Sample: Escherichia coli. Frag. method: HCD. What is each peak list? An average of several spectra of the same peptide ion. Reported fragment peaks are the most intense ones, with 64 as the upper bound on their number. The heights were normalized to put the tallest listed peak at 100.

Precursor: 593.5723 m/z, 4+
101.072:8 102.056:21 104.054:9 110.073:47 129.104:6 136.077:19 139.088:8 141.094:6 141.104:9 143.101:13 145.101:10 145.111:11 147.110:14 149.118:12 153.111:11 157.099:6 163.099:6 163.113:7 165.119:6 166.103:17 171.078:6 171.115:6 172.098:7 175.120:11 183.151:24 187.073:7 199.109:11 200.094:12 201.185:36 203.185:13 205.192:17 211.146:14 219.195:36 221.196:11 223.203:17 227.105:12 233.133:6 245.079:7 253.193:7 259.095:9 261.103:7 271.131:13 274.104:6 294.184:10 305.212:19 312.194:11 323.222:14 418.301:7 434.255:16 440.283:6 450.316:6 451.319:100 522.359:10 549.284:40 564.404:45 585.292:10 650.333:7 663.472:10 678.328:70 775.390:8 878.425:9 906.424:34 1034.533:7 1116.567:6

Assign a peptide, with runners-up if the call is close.
[iTRAQ8plex]-EDEPMPLTSGEFAVLK[iTRAQ8plex]
Estimated probability: 0.99

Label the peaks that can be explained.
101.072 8 n/a
102.056 21 Imm-E
104.054 9 Imm-M
110.073 47 n/a
129.104 6 n/a
136.077 19 n/a
139.088 8 n/a
141.094 6 n/a
141.104 9 n/a
143.101 13 n/a
145.101 10 n/a
145.111 11 n/a
147.110 14 n/a
149.118 12 n/a
153.111 11 n/a
157.099 6 n/a
163.099 6 n/a
163.113 7 n/a
165.119 6 n/a
166.103 17 n/a
171.078 6 n/a
171.115 6 n/a
172.098 7 n/a
175.120 11 n/a
183.151 24 n/a
187.073 7 n/a
199.109 11 n/a
200.094 12 n/a
201.185 36 n/a
203.185 13 n/a
205.192 17 n/a
211.146 14 n/a
219.195 36 n/a
221.196 11 n/a
223.203 17 n/a
227.105 12 n/a
233.133 6 n/a
245.079 7 n/a
253.193 7 n/a
259.095 9 n/a
261.103 7 n/a
271.131 13 n/a
274.104 6 internal-SGE
294.184 10 internal-PLT-H2O
305.212 19 tag ion
312.194 11 internal-PLT
323.222 14 n/a
418.301 7 n/a
434.255 16 b1+
440.283 6 n/a
450.316 6 n/a
451.319 100 y1+
522.359 10 n/a
549.284 40 b2+
564.404 45 y2+
585.292 10 internal-PLTSGE
650.333 7 a3+
663.472 10 y3+
678.328 70 b3+
775.390 8 n/a
878.425 9 a5+
906.424 34 b5+
1034.533 7 n/a
1116.567 6 b7+